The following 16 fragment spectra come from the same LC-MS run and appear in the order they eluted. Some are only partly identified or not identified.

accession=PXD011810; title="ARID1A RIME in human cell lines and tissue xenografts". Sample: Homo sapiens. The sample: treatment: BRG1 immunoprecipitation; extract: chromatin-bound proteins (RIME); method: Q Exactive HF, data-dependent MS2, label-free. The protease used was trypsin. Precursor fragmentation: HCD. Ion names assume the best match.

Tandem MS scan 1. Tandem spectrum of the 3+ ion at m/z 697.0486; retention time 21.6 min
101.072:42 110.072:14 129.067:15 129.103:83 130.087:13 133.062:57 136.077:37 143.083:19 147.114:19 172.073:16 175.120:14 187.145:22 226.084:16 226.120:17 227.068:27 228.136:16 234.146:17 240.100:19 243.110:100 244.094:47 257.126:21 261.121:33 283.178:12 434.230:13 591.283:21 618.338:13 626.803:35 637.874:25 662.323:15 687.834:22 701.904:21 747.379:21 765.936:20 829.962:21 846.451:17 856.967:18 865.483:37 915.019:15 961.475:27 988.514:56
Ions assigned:
133.062 → y(1) +N
261.121 → y(2) +Q
637.874 → b(11)++
701.904 → b(12)++ +Q
765.936 → b(13)++ +Q
829.962 → b(14)++ +Q
865.483 → b(15)++ +A
915.019 → b(16)++ +V
243.110 → y(2)-H2O
244.094 → y(2)-NH3
856.967 → b(15)-NH3++
101.072 → Imm-Q
Possible identities:
  KRPAPQQIQQVQQQAVQN (high)
Matched intensity: 41%
Measured neutral mass: 2088.124 Da

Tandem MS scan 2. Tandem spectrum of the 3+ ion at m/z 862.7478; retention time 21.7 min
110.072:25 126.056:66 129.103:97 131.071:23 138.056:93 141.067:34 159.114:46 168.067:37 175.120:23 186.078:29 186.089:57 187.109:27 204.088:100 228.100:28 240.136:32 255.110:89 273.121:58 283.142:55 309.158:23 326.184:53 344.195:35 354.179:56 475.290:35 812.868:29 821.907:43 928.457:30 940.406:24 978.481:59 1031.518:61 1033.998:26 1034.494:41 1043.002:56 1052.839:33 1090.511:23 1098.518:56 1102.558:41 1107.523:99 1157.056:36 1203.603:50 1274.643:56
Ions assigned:
475.290 → y(4)
1031.518 → y(10)
1102.558 → y(11) +A
1203.603 → y(12) +T
1274.643 → y(13) +A
978.481 → y(19)++
1043.002 → y(20)++ +E
1107.523 → y(21)++ +E
1157.056 → y(22)++ +V
186.089 → b(3) +GGA
273.121 → b(4) +S
129.103 → y(1)-H2O
1033.998 → y(20)-H2O++
1034.494 → y(20)-NH3++
1098.518 → y(21)-H2O++
255.110 → b(4)-H2O
354.179 → b(5)-H2O
159.114 → internal SV-CO
187.109 → internal SV
110.072 → Imm-H
Possible identities:
  GGASVEETDQSHLATAGSTSSHSLQK isolated at M+1 (high)
Matched intensity: 57%
Measured neutral mass: 2585.222 Da (M+1 peak)

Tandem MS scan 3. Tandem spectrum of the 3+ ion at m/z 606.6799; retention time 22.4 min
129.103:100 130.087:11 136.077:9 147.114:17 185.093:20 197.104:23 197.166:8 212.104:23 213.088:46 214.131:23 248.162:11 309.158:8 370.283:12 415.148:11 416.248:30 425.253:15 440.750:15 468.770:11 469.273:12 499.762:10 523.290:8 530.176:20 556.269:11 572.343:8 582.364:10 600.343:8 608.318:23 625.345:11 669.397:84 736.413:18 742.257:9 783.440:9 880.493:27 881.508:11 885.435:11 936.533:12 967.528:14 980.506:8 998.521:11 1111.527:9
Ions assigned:
147.114 → y(1) +K
248.162 → y(2) +T
572.343 → y(5) +PNL
669.397 → y(6) +P
783.440 → y(7) +N
880.493 → y(8) +P
440.750 → y(8)++
967.528 → y(9) +S
214.131 → b(2) +GR
608.318 → b(6)
736.413 → b(7) +K
425.253 → b(8)++ +L
936.533 → b(9) +S
468.770 → b(9)++
129.103 → y(1)-H2O
130.087 → y(1)-NH3
197.104 → b(2)-NH3
416.248 → b(8)-H2O++
185.093 → internal SP
212.104 → internal PN
309.158 → internal PNP
523.290 → internal PPAEK
469.273 → b(9)++ M+1
Possible identities:
  GRPPAEKLSPNPPNLTK isolated at M+2 (very high)
Matched intensity: 71%
Measured neutral mass: 1817.018 Da (M+2 peak)

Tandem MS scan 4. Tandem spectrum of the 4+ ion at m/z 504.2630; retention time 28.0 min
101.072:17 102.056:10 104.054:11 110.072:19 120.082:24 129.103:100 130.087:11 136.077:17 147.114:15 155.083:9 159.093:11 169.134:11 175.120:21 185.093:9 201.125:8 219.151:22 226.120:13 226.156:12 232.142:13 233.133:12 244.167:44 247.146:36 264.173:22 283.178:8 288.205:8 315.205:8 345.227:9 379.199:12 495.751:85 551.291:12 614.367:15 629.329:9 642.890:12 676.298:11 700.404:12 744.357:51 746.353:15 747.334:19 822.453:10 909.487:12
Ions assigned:
147.114 → y(1) +K
551.291 → y(5)
233.133 → b(5)++
129.103 → y(1)-H2O
130.087 → y(1)-NH3
201.125 → y(2)-NH3
101.072 → Imm-Q
102.056 → Imm-E
110.072 → Imm-H
120.082 → Imm-F
159.093 → Imm-W
Possible identities:
  GKAHAAVWNAQEAQADFAK isolated at M+1 (low)
Measured neutral mass: 2013.023 Da (M+1 peak)

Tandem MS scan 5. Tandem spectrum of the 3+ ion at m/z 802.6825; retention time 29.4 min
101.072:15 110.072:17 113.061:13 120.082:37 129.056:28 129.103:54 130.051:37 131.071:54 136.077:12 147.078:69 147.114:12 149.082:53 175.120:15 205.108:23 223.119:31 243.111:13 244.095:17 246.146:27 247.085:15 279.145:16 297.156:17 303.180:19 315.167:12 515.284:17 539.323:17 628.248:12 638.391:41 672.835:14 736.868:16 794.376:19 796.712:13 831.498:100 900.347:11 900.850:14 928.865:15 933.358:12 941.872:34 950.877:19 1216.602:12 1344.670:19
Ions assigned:
147.078 → y(1) +Q
246.146 → y(2) +V
244.095 → b(2) +DQ
628.248 → b(11)++
900.347 → b(16)++
950.877 → b(17)++ +T
130.051 → y(1)-NH3
941.872 → b(17)-H2O++
101.072 → Imm-Q
110.072 → Imm-H
120.082 → Imm-F
900.850 → b(16)++ M+1
Possible identities:
  DQGSRHDSEQDNSDNNTIFVQ (high)
Matched intensity: 31%
Measured neutral mass: 2405.026 Da

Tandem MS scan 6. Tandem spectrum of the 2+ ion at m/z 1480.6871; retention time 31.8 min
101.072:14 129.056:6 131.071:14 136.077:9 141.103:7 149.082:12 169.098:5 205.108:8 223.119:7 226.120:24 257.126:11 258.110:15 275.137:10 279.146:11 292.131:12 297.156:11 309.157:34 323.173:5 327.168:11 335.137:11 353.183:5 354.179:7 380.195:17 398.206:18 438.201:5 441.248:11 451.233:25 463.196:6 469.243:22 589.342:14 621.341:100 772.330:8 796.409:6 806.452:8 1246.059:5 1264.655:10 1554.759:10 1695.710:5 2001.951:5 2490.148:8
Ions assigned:
275.137 → y(2) +QQ
438.201 → y(3) +Y
772.330 → y(6) +YGN
169.098 → b(2) +AP
297.156 → b(3) +Q
398.206 → b(4) +T
469.243 → b(5) +A
1264.655 → b(12)
2001.951 → b(18)
257.126 → y(2)-H2O
258.110 → y(2)-NH3
279.146 → b(3)-H2O
380.195 → b(4)-H2O
451.233 → b(5)-H2O
141.103 → a(2)
441.248 → a(5)
309.157 → internal PQT-H2O
327.168 → internal PQT
335.137 → internal YGN
463.196 → internal QYGN
101.072 → Imm-Q
136.077 → Imm-Y
Possible identities:
  APQTAPSAQQQRPYGYEQGQYGNYQQ isolated at M+2 (moderate)
  APQTAPSAQQQRPYGYEQGQ(deam)YGNYQQ isolated at M+1 (very low)
Either deamidation, or the instrument picked a heavier isotope.
Measured neutral mass: 2959.360 Da (M+2 peak)

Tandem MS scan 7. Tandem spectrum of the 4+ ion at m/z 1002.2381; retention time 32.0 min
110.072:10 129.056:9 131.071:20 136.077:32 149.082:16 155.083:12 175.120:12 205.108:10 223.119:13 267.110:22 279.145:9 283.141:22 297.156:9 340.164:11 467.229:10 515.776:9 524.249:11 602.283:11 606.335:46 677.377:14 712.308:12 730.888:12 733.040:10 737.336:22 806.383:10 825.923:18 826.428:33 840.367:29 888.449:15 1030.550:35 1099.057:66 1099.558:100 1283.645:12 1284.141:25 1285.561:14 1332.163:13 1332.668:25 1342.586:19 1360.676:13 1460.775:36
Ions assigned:
175.120 → y(1) +R
677.377 → y(5)
1030.550 → y(8) +PQQ
515.776 → y(8)++
1460.775 → y(12)
730.888 → y(12)++
1099.057 → y(19)++
733.040 → y(19)+++
1283.645 → y(23)++
1332.163 → y(24)++ +P
888.449 → y(24)+++
1360.676 → y(25)++ +G
267.110 → b(2) +HE
712.308 → b(6)
840.367 → b(7) +Q
1285.561 → b(11)
1342.586 → b(12) +G
155.083 → internal PG
283.141 → internal PGQ
340.164 → internal QPN
467.229 → internal PPSGQ
110.072 → Imm-H
136.077 → Imm-Y
1099.558 → y(19)++ M+1
1284.141 → y(23)++ M+1
1332.668 → y(24)++ M+1
Possible identities:
  HEPYGQQYPGQGPPSGQPPYGGHQPGLYPQQPNYKR isolated at M+1 (high)
Matched intensity: 71%
Measured neutral mass: 4004.923 Da (M+1 peak)

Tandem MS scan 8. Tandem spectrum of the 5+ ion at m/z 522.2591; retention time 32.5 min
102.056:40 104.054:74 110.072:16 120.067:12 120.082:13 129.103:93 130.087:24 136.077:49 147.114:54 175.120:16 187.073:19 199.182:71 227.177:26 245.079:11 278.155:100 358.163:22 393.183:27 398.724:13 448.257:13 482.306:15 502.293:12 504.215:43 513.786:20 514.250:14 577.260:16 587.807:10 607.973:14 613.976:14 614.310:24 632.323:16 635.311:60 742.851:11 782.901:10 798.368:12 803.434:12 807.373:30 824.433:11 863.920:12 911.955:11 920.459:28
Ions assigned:
147.114 → y(1) +K
278.155 → y(2) +M
393.183 → y(3) +D
635.311 → y(5) +IE
577.260 → y(15)+++
227.177 → b(2) +II
920.459 → b(16)++
613.976 → b(16)+++
129.103 → y(1)-H2O
130.087 → y(1)-NH3
504.215 → y(4)-H2O
911.955 → b(16)-NH3++
199.182 → a(2)
187.073 → internal GE
245.079 → internal ED
358.163 → internal IED
102.056 → Imm-E
104.054 → Imm-M
110.072 → Imm-H
136.077 → Imm-Y
614.310 → b(16)+++ M+1
Possible identities:
  IIEHNIRNDKYAGEEGMIEDMK isolated at M+2 (high)
Matched intensity: 75%
Measured neutral mass: 2606.259 Da (M+2 peak)

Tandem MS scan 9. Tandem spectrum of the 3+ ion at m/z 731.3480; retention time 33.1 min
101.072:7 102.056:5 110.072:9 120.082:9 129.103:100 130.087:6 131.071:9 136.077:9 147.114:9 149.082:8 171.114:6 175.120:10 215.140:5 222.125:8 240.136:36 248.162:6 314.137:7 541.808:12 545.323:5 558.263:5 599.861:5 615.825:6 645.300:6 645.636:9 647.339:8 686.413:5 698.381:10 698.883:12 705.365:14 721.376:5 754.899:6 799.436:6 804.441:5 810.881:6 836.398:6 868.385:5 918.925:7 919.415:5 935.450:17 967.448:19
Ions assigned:
147.114 → y(1) +K
248.162 → y(2) +T
558.263 → y(4) +M(ox)Y
810.881 → y(13)++
918.925 → y(15)++ +TD
967.448 → y(16)++ +P
645.300 → y(16)+++
129.103 → y(1)-H2O
130.087 → y(1)-NH3
935.450 → y(16)-CH4SO++
240.136 → b(2)-H2O
102.056 → a(1)
314.137 → internal PTD
101.072 → Imm-Q
120.082 → Imm-F
136.077 → Imm-Y
645.636 → y(16)+++ M+1
Possible identities:
  EKPTDMQNFGLRTDM(ox)YTK isolated at M+1 (moderate)
  EKPTDM(ox)QNFGLRTDMYTK isolated at M+1 (very low)
These differ only in where the modification sits.
Measured neutral mass: 2191.022 Da (M+1 peak)

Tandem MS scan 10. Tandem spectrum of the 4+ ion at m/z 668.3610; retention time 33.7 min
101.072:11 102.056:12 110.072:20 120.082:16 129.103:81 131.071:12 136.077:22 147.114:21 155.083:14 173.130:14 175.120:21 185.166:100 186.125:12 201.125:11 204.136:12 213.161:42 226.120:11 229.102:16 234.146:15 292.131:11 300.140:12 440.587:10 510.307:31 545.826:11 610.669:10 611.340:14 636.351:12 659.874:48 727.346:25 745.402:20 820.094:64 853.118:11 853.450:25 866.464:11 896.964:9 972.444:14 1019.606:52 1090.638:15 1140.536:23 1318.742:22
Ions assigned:
147.114 → y(1) +K
234.146 → y(2) +S
1019.606 → y(10)
510.307 → y(10)++
1090.638 → y(11) +A
545.826 → y(11)++
1318.742 → y(13) +PM
659.874 → y(13)++
866.464 → y(18)++
820.094 → y(25)+++
853.118 → y(26)+++ +V
213.161 → b(2) +IV
129.103 → y(1)-H2O
185.166 → a(2)
155.083 → internal PG
173.130 → internal LS-CO
201.125 → internal LS
226.120 → internal GPA
229.102 → internal PM
300.140 → internal APM
102.056 → Imm-E
853.450 → y(26)+++ M+1
Possible identities:
  IVAERPGTN(deam)STGPAPMAPPRAPGPLSK (low)
  IVAERPGTNSTGPAPMAPPRAPGPLSK isolated at M+1 (very low)
Either deamidation, or the instrument picked a heavier isotope.
Measured neutral mass: 2669.415 Da

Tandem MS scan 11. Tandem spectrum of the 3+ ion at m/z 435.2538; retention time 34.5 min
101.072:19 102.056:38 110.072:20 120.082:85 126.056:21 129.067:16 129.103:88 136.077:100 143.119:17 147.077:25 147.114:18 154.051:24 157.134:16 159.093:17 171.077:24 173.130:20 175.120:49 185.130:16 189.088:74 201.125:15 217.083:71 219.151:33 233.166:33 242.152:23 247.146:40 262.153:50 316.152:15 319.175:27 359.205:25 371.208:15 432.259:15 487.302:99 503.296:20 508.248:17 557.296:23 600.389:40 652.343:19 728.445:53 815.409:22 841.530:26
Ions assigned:
147.114 → y(1) +K
487.302 → y(4) +PSR
600.389 → y(5) +L
728.445 → y(6) +Q
841.530 → y(7) +I
217.083 → b(2) +SE
316.152 → b(3) +V
129.103 → y(1)-H2O
189.088 → a(2)
101.072 → Imm-Q
102.056 → Imm-E
120.082 → Imm-F
Possible identities:
  SEVFIQLPSRK (very high)
Matched intensity: 46%
Measured neutral mass: 1302.740 Da

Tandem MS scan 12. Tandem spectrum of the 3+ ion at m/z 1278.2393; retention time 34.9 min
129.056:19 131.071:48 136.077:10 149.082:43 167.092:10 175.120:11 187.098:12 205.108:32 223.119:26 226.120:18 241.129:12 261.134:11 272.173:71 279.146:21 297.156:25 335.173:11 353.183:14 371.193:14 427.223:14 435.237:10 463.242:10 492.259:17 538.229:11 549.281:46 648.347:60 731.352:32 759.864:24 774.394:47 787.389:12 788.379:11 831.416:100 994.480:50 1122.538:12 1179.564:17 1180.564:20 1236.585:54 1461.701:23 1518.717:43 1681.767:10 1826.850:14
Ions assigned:
175.120 → y(1) +R
272.173 → y(2) +P
435.237 → y(3) +Y
492.259 → y(4) +G
549.281 → y(5) +G
774.394 → y(7) +PQ
831.416 → y(8) +G
994.480 → y(9) +Y
1122.538 → y(10) +Q
1179.564 → y(11) +G
1236.585 → y(12) +G
1461.701 → y(14) +PQ
731.352 → y(14)++
1518.717 → y(15) +G
759.864 → y(15)++
226.120 → b(2) +QP
538.229 → b(6)-NH3
787.389 → b(8)-H2O
788.379 → b(8)-NH3
136.077 → Imm-Y
1180.564 → y(11) M+1
Possible identities:
  QPSGGQIHTGMGSYQQNSM(ox)GSYGPQGGQYGPQGGYPR isolated at M+2 (low)
  QPSGGQIHTGM(ox)GSYQQNSMGSYGPQGGQYGPQGGYPR isolated at M+2 (low)
These differ only in where the modification sits.
Measured neutral mass: 3831.696 Da (M+2 peak)

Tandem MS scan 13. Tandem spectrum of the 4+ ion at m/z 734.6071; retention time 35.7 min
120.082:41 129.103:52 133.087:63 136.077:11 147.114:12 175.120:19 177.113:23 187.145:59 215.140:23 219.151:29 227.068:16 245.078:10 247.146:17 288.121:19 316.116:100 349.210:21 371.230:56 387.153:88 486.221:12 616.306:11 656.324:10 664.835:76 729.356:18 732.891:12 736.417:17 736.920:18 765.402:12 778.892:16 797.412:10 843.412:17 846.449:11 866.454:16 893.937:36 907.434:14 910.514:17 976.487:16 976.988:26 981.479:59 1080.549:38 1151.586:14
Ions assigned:
175.120 → y(1) +R
616.306 → y(11)++
664.835 → y(12)++ +P
729.356 → y(13)++ +E
778.892 → y(14)++ +V
843.412 → y(15)++ +E
893.937 → y(16)++ +T
907.434 → y(24)+++
215.140 → b(2) +TL
656.324 → y(12)-NH3++
187.145 → a(2)
288.121 → internal DTA
Possible identities:
  TLDTAKEM(ox)EITEVEPPGRLDSSTQDR isolated at M+1 (high)
Matched intensity: 28%
Measured neutral mass: 2934.399 Da (M+1 peak)

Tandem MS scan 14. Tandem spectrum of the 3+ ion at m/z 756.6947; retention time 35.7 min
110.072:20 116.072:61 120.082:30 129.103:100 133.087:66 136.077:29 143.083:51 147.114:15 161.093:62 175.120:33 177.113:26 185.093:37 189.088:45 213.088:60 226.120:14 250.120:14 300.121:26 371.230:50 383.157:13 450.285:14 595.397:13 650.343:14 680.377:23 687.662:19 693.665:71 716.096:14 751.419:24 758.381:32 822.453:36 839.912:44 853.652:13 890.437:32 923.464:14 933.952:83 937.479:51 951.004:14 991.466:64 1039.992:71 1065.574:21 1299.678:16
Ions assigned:
175.120 → y(1) +R
450.285 → y(3) +KF
680.377 → y(5) +TE
751.419 → y(6) +A
822.453 → y(7) +A
937.479 → y(8) +D
1065.574 → y(9) +K
1299.678 → y(11) +SF
650.343 → y(11)++
758.381 → y(13)++ +SE
839.912 → y(14)++ +Y
890.437 → y(15)++ +T
933.952 → y(16)++ +S
991.466 → y(17)++ +D
1039.992 → y(18)++ +P
693.665 → y(18)+++
189.088 → b(2) +ST
383.157 → b(4)-H2O
161.093 → a(2)
143.083 → internal AA
185.093 → internal PD-CO
213.088 → internal PD
300.121 → internal PDS
120.082 → Imm-F
136.077 → Imm-Y
Possible identities:
  STPDSTYSESFKDAATEKFR isolated at M+1 (very high)
Matched intensity: 68%
Measured neutral mass: 2267.062 Da (M+1 peak)

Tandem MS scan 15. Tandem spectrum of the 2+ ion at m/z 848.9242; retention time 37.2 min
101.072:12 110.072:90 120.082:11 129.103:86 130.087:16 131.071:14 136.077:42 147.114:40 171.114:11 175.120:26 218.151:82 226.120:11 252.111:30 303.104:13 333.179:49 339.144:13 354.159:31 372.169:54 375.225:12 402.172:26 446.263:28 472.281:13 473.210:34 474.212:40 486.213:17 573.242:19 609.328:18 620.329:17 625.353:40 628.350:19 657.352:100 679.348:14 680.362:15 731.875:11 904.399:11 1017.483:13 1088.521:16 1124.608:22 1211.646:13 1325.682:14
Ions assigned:
147.114 → y(1) +K
218.151 → y(2) +A
333.179 → y(3) +N(deam)
446.263 → y(4) +I
609.328 → y(5) +Y
680.362 → y(6) +A
1124.608 → y(10)
1211.646 → y(11) +S
1325.682 → y(12) +N
731.875 → y(13)++ +H
372.169 → b(3) +AYH
486.213 → b(4) +N
573.242 → b(5) +S
904.399 → b(8) +PAY
1017.483 → b(9) +L
1088.521 → b(10) +A
129.103 → y(1)-H2O
130.087 → y(1)-NH3
354.159 → b(3)-H2O
252.111 → internal HN
339.144 → internal HNS
679.348 → internal PAYLAY
110.072 → Imm-H
136.077 → Imm-Y
Possible identities:
  AYHNSPAYLAYIN(deam)AK (very high)
Matched intensity: 65%
Measured neutral mass: 1695.834 Da

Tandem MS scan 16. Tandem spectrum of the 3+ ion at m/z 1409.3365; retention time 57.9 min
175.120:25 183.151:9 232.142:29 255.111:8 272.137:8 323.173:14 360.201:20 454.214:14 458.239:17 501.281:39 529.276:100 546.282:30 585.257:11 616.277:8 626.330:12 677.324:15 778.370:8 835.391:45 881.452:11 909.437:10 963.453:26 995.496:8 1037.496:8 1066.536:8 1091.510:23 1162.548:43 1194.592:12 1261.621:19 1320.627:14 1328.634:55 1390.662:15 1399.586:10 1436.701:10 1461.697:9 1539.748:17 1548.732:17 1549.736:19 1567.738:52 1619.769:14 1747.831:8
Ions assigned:
175.120 → y(1) +R
232.142 → y(2) +G
360.201 → y(3) +Q
546.282 → y(4) +W
677.324 → y(5) +M
778.370 → y(6) +T
835.391 → y(7) +G
963.453 → y(8) +Q
1091.510 → y(9) +Q
1162.548 → y(10) +A
1261.621 → y(11) +V
1390.662 → y(12) +E
1461.697 → y(13) +A
1548.732 → y(14) +S
1619.769 → y(15) +A
1747.831 → y(16) +Q
1328.634 → y(25)++
272.137 → b(2) +DR
458.239 → b(4) +VS
529.276 → b(5) +A
626.330 → b(6) +P
881.452 → b(9) +PGT
995.496 → b(10) +N
1066.536 → b(11) +A
1194.592 → b(12) +Q
1436.701 → b(14) +QN
1567.738 → b(15) +M
255.111 → b(2)-NH3
1549.736 → b(15)-H2O
501.281 → a(5)
1539.748 → a(15)
323.173 → internal PPQ
454.214 → internal MPPQ
585.257 → internal PPQMM
Possible identities:
  DRVSAPPGTNAQQNMPPQMMGGPIQASAEVAQQGTMWQGR isolated at M+3 (very high)
Matched intensity: 93%
Measured neutral mass: 4224.988 Da (M+3 peak)